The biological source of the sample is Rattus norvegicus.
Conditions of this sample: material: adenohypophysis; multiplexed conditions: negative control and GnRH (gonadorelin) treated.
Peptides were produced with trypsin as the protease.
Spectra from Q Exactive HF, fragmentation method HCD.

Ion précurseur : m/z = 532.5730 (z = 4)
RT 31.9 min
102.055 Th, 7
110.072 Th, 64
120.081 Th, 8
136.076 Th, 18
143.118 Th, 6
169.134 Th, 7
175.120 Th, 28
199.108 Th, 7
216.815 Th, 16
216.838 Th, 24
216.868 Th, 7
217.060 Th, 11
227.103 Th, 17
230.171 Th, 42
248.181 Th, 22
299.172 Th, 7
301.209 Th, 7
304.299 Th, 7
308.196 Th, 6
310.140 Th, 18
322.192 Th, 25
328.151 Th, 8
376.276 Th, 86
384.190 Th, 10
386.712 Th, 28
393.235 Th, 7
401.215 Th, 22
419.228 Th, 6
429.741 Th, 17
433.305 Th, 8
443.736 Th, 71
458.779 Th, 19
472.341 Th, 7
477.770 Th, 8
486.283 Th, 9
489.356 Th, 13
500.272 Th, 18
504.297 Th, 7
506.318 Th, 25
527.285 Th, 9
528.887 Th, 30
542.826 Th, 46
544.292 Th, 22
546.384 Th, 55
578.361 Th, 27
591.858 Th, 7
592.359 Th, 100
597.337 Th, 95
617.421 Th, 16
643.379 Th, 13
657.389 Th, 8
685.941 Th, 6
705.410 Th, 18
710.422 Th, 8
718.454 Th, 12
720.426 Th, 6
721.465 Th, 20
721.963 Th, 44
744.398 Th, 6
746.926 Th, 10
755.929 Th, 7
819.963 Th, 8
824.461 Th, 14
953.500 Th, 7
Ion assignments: y1 +K[TMT6plex] = 376.276, y2 +I = 489.356, y3 +G = 546.384, y4 +A = 617.421, b4²⁺ = 458.779, b6²⁺ +PA = 542.826, b7²⁺ +V = 592.359, b9²⁺ +PE = 705.410, b10²⁺ +T = 755.929, b12²⁺ +AG = 819.963, y2-NH3 = 472.341, b10-H2O²⁺ = 746.926, int PET-H2O = 310.140, int PET = 328.151, imm. E = 102.055, tag ion = 230.171
Candidate: [TMT6plex]-EAEK[TMT6plex]PAVPETAGIK[TMT6plex]
Assignment confidence: firm
Calculated monoisotopic mass: 2126.2556 Da | Precursor mass error: +3.4 ppm | Backbone bonds with an ion: 8 of 13 | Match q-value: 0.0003